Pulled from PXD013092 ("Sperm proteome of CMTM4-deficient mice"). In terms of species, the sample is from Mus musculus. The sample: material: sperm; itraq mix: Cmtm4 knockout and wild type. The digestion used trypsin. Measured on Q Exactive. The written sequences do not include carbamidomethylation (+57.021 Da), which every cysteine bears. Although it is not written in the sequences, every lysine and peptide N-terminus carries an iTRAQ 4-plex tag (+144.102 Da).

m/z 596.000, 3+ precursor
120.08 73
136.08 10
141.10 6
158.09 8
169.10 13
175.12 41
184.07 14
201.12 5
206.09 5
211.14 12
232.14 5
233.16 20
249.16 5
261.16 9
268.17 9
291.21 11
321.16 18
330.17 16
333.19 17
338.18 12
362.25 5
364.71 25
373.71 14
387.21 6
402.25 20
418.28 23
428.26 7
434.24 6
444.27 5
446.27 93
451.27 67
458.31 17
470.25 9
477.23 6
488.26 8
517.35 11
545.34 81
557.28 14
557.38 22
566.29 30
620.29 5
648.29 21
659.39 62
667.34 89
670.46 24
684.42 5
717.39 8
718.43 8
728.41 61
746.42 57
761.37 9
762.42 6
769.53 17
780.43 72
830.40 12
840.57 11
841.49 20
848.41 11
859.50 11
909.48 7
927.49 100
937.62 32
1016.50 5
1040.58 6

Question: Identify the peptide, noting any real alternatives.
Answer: STLVNSLFLTDLYR, near certain, 99%

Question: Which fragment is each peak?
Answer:
120.08,F immonium
136.08,Y immonium
158.09,y1-NH3
175.12,y1
201.12,int(SL)
232.14,b1
233.16,int(LF-CO)
261.16,int(LF)
321.16,y2-NH3
330.17,int(LTD)
333.19,b2
338.18,y2
418.28,a3
428.26,b3-H2O
434.24,y3-NH3
446.27,b3
451.27,y3
477.23,int(FLTD)
517.35,a4
545.34,b4
566.29,y4
659.39,b5
667.34,y5
718.43,a6
728.41,b6-H2O
746.42,b6
780.43,y6
841.49,b7-H2O
859.50,b7
909.48,y7-H2O
927.49,y7
1040.58,y8

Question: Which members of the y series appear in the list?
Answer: y1, y2, y3, y4, y5, y6, y7 and y8.

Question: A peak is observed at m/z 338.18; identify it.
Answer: The signal at m/z 338.18 is annotated y2: the last 2 residues (YR), charge 1+.